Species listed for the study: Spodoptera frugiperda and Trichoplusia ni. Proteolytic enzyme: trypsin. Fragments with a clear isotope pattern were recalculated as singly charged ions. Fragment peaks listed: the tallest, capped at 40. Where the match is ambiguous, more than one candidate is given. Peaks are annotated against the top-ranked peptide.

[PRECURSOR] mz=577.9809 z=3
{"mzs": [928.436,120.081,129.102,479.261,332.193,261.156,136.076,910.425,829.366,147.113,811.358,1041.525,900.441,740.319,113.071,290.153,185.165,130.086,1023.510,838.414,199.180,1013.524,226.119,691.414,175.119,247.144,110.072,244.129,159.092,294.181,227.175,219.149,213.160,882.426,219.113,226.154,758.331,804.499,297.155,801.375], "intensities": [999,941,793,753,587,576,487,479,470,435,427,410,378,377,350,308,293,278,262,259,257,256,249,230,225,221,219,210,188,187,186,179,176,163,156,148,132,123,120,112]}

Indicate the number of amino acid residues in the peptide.
It contains 15 residues.

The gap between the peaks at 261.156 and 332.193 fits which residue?
For a gap of 71.037, the match is alanine (A), with residue mass 71.037.

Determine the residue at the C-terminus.
Lysine, i.e. K.

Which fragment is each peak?
F immonium (120.081) | y1-H2O (129.102) | y1-NH3 (130.086) | y1 (147.113) | internal-VI-CO (185.165) | internal-IL-CO (199.180) | internal-VI (213.160) | internal-FA (219.113) | internal-VF-CO (219.149) | internal-IL (227.175) | y2-NH3 (244.129) | internal-VF (247.144) | y2 (261.156) | y3 (332.193) | y4 (479.261) | y6 (691.414) | b6-H2O (740.319) | b6 (758.331) | a7 (801.375) | y7 (804.499) | b7-H2O (811.358) | b7 (829.366) | a8 (900.441) | b8-H2O (910.425) | b8 (928.436) | a9 (1013.524) | b9-H2O (1023.510) | b9 (1041.525)

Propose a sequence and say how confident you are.
1. EDELRDAVILVFANK: very strong

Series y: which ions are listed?
y1, y2, y3, y4, y6 and y7.

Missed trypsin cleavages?
Missed cleavage count: 1; located after R5.